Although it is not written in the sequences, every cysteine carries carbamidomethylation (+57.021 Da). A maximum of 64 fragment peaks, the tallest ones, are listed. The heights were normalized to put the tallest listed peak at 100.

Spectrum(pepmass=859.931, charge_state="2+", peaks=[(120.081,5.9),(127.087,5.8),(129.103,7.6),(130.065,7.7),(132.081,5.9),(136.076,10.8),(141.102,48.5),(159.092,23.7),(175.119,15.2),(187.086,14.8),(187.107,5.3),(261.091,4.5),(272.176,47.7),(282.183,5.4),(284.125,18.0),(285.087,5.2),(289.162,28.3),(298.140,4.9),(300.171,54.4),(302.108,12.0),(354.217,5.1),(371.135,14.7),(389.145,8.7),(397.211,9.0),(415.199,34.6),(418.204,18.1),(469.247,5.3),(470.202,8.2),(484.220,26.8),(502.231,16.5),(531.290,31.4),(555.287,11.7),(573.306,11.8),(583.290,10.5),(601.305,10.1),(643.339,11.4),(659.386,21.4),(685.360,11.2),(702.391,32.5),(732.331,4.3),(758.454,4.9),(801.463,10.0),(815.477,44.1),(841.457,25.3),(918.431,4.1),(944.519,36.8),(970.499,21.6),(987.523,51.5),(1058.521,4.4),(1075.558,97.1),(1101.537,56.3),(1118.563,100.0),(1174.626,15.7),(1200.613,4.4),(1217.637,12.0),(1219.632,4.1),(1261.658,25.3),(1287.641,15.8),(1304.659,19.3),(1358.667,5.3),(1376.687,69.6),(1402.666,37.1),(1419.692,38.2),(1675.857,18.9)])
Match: LWDSVMEGVK(+43.01)LENR
Assignment confidence: 75%
Not ruled out: none of these (prob. 25%)
Fragment assignments: y(1) 175.119, y(2) 289.162, y(3) 418.204, y(4) 531.290, y(5) 702.391, y(6) 801.463, y(8) 987.523, y(9) 1118.563, y(10) 1217.637, y(11) 1304.659, y(12) 1419.692, b(2) 300.171, b(3) 415.199, b(4) 502.231, b(5) 601.305, y(5)-NH3 685.360, y(7)-NH3 841.457, y(8)-NH3 970.499, y(9)-NH3 1101.537, y(10)-NH3 1200.613, y(11)-NH3 1287.641, y(12)-NH3 1402.666, b(4)-H2O 484.220, b(5)-H2O 583.290, a(2) 272.176, a(5) 573.306, internal SV 187.107, internal ME 261.091, internal WDS-H2O 371.135, internal WDS 389.145, immonium W 159.092

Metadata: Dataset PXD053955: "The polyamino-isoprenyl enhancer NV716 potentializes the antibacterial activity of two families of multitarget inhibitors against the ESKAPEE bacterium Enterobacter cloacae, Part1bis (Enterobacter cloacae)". The sample is from Enterobacter cloacae. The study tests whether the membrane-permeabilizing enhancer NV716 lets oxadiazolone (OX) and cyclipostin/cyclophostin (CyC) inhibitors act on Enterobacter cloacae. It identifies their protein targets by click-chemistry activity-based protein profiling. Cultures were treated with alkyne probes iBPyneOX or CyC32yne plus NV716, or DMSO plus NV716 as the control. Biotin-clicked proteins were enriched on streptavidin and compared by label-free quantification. Sample details: strain: ATCC 23355; material: cell lysate; extract: streptavidin enrichment of click-labelled proteins. Protease: trypsin. Analysis was carried out on Q Exactive Plus. Fragment peaks have been charge-reduced to 1+ wherever their charge could be determined.